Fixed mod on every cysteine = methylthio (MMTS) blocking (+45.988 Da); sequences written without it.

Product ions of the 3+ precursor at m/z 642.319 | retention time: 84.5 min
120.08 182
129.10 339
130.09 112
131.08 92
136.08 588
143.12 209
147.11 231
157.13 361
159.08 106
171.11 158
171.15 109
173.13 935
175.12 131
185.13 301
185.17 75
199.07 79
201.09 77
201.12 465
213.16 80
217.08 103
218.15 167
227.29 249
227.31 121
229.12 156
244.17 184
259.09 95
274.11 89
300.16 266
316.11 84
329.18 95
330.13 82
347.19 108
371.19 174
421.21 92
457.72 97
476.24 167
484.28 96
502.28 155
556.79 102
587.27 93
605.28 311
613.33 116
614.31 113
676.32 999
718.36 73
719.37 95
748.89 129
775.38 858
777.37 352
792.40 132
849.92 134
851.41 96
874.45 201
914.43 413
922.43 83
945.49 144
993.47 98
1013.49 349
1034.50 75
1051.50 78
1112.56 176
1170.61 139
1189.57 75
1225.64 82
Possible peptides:
  SIYGLTTDEAVVAEEEAK | 0.99
PTMs: none | Molecular formula: C83H133N19O33 | Explained intensity: 57% | Backbone bonds with an ion: 13 of 17 | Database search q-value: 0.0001
Fragment ions: y1-H2O (129.10), y1-NH3 (130.09), Y immonium (136.08), int. GL-CO (143.12), y1 (147.11), int. GL (171.11), a2 (173.13), int. TD-H2O (199.07), int. EA (201.09), b2 (201.12), int. TD (217.08), y2 (218.15), int. EE (259.09), int. EAV (300.16), int. DEA (316.11), y3-H2O (329.18), int. AEE (330.13), y3 (347.19), b4 (421.21), y4 (476.24), y5-H2O (587.27), y5 (605.28), y6 (676.32), y7 (775.38), b8 (851.41), y8 (874.45), y9 (945.49), b10 (1051.50), y11 (1189.57)

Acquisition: organism=Arabidopsis thaliana. Conditions of this sample: strain: Col-0; material: seedlings, 7-day-old; extract: streptavidin pull-down of biotinylated proteins, on-bead trypsin digest. The proteins underwent trypsin digestion. The instrument in this experiment was Orbitrap Exploris 480; ions were fragmented by HCD.